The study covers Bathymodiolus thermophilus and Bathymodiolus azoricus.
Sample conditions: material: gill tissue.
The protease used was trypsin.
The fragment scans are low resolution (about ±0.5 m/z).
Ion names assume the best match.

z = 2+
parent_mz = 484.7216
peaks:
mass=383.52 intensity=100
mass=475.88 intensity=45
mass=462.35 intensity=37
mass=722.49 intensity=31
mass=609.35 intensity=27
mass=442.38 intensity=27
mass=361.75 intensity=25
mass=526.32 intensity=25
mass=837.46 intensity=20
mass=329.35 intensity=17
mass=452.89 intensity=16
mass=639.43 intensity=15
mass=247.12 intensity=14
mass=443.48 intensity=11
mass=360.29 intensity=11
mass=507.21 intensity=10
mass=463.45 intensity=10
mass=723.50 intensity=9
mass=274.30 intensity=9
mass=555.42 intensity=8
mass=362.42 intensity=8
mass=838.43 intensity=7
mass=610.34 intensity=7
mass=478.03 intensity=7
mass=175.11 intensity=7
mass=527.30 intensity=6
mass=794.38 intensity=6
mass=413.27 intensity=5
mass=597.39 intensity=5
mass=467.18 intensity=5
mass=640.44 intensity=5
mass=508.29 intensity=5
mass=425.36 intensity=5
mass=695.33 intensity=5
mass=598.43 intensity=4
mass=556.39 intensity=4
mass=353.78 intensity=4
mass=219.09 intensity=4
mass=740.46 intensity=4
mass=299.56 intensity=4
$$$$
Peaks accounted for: 175.11 (y1 +R), 274.30 (y2 +V), 462.35 (y4 +GM), 609.35 (y5 +M[Oxidation]), 722.49 (y6 +L), 361.75 (y6++), 837.46 (y7 +D), 247.12 (b2 +MD), 360.29 (b3 +L), 507.21 (b4 +M[Oxidation]), 695.33 (b6 +GM), 794.38 (b7 +V), 219.09 (a2), 475.88 (precursor-H2O++), 463.45 (y4 M+1), 508.29 (b4 M+1), 610.34 (y5 M+1), 723.50 (y6 M+1), 838.43 (y7 M+1)
Candidate: MDLM[Oxidation]GMVR, probable, 95%
Modified residues: oxidation on M4
Precursor error: -0.3 ppm
Matched intensity: 50%
Bonds covered: 6 of 7
Residues whose order the peaks leave open: G5-M6